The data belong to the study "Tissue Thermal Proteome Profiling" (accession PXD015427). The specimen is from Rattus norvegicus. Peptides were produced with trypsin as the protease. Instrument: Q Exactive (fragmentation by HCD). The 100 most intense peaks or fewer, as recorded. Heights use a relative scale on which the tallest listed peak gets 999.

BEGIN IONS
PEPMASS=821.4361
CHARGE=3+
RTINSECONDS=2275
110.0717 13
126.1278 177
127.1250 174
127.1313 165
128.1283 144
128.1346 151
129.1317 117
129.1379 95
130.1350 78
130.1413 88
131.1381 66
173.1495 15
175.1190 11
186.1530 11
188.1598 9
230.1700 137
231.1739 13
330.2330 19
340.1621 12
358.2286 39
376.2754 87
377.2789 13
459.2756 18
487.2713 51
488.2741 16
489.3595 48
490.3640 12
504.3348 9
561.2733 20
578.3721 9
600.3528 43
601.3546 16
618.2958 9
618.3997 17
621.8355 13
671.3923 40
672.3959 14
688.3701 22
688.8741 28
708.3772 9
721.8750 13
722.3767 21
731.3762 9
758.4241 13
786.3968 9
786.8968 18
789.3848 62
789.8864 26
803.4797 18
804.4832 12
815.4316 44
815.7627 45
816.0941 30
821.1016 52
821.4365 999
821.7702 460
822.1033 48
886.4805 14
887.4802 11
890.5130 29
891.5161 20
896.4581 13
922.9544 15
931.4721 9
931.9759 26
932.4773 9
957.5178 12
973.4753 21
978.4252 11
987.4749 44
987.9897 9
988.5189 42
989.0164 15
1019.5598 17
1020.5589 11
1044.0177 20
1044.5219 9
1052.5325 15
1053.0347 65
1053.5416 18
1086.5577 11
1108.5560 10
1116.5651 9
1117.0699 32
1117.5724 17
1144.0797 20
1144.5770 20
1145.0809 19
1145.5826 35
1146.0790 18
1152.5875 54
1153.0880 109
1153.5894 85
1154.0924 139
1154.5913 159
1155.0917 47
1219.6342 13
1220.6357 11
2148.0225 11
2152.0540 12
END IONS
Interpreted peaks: 821.4365 (prec+++ 13C); 821.7702 (prec+++ 13C2); 126.1278 (reporter); 127.1250 (reporter); 127.1313 (reporter); 128.1346 (reporter); 128.1283 (reporter); 230.1700 (cleaved tag); 129.1317 (reporter); 129.1379 (reporter); 130.1413 (reporter); 376.2754 (y1); 130.1350 (reporter); 131.1381 (reporter); 1053.0347 (y17++ 13C); 821.1016 (prec+++); 487.2713 (b2); 489.3595 (y2); 822.1033 (prec+++ 13C3); 815.7627 (prec-NH3+++ 13C); 815.4316 (prec-NH3+++); 600.3528 (b3); 671.3923 (b4); 358.2286 (b1); 816.0941 (prec-NH3+++ 13C2); 890.5130 (y6); 688.8741 (y10++ 13C); 931.9759 (y15++ 13C); 688.3701 (y10++); 722.3767 (b11++ 13C); 891.5161 (y6 13C); 1044.0177 (y17-NH3++); 330.2330 (a1); 459.2756 (a2); 1053.5416 (y17++ 13C2); 786.8968 (b12++ 13C); 803.4797 (y5); 618.3997 (y3); 1019.5598 (y7); 601.3546 (b3 13C); 488.2741 (b2 13C); 922.9544 (y15-NH3++); 1052.5325 (y17++); 886.4805 (b6); 672.3959 (b4 13C); 1219.6342 (y9); 231.1739 (cleaved tag 13C); 621.8355 (b9++); 758.4241 (b5); 721.8750 (b11++); 377.2789 (y1 13C); 804.4832 (y5 13C); 957.5178 (b7); 490.3640 (y2 13C); 887.4802 (b6 13C); 1086.5577 (b8); 1220.6357 (y9 13C); 1020.5589 (y7 13C); 786.3968 (b12++); 932.4773 (y15++ 13C2); 1044.5219 (y17-NH3++ 13C); 931.4721 (y15++)
Peptide candidates:
- [TMT6plex]-QELASQAERAEESGQELK[TMT6plex] with an M+1 precursor [90%]
Modified residues: a TMT 6/10/11-plex tag on the N-terminus and a TMT 6/10/11-plex tag on K18; Formula: C97[13C]8H175N27[15N]2O38; Calculated monoisotopic mass: 2460.2862 Da; Bonds covered: 15 of 17; Protein match: Nuclear mitotic apparatus protein 1 (Numa1, F1LW91); Residues: 1307-1324; Order not fixed by the main ion series: A10-E11, G14-Q15